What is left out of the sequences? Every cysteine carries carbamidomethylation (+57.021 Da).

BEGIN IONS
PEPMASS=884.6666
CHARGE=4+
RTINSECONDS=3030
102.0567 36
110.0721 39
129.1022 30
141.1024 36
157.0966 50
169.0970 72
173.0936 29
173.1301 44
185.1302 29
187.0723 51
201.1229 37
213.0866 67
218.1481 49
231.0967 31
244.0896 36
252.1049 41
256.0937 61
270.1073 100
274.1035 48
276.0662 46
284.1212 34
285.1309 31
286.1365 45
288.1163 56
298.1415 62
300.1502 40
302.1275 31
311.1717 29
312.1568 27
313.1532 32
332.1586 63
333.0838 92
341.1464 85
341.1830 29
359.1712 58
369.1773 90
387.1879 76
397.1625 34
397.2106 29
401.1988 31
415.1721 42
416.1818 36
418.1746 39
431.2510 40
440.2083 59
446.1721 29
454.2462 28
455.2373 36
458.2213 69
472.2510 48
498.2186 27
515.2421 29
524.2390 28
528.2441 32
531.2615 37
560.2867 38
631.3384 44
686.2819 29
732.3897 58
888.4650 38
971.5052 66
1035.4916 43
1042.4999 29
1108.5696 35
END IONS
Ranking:
  VGETALADSILCDGLTDAFHNYHM(+15.99)GVTAENVAK (high, 90%)
Monoisotopic mass: 3534.6395 Da
Precursor error: -0.6 ppm
Explained intensity: 45%
Bond coverage: 10 of 32
Protein match: Acetyl-CoA acetyltransferase 2 (ACAT2, G1T671)
Neutral mass: 3534.637 Da
Residues the ladder does not order: V1-G2, L6-H23, G25-V26, A28-E29, N30-V31, A32-K33
Peak assignments:
110.0721: imm H
129.1022: a2
157.0966: b2
201.1229: y2-NH3
218.1481: y2
256.0937: int(ADS-H2O)
270.1073: int(GET-H2O)
274.1035: int(ADS)
286.1365: b3
288.1163: int(GET)
333.0838: int(CDG)
369.1773: b4-H2O
387.1879: b4
401.1988: int(LTDA)
415.1721: int(HNY)
431.2510: y4
440.2083: b5-H2O
458.2213: b5
631.3384: y6
732.3897: y7
888.4650: y9
971.5052: y10-CH4SO
1035.4916: y10
1108.5696: y11-CH4SO

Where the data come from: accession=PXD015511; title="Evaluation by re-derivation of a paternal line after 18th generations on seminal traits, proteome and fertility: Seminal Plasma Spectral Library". Sample: Oryctolagus cuniculus. Sample conditions: strain: paternal line R; material: seminal plasma; extract: 1D SDS-PAGE gel slices, in-gel trypsin digest. The proteins underwent trypsin digestion. The mass spectrometer was TripleTOF 5600.